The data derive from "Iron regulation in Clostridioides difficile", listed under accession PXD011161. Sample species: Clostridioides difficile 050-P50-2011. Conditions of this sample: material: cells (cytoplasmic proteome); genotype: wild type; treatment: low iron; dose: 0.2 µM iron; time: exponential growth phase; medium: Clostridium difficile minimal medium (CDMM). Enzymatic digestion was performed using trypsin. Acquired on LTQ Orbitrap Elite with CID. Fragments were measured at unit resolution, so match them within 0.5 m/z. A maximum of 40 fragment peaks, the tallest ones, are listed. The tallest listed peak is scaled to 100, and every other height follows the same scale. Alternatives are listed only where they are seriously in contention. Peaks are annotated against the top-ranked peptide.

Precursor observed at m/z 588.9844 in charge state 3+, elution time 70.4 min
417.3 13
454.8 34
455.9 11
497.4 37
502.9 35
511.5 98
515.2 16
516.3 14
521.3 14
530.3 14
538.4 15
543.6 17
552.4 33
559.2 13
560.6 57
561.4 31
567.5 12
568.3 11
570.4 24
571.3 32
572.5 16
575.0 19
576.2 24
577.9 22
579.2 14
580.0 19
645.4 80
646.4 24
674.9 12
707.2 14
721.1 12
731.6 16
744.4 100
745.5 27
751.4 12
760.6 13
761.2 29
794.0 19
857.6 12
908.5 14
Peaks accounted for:
mz,ion
417.3,y3
454.8,b8^2
511.5,b9^2
530.3,y4
543.6,y9^2
560.6,b10^2
645.4,y5
646.4,y5 iso1
674.9,b12^2
731.6,b13^2
744.4,y6
745.5,y6 iso1
857.6,y7
908.5,b8
Candidate peptides:
1) FHPIANNNLVDILER [confident, 99%]
Molecular formula: C79H125N23O23
Monoisotopic mass: 1763.9319 Da
Mass error: -0.3 ppm
Cleavages seen: 7 of 14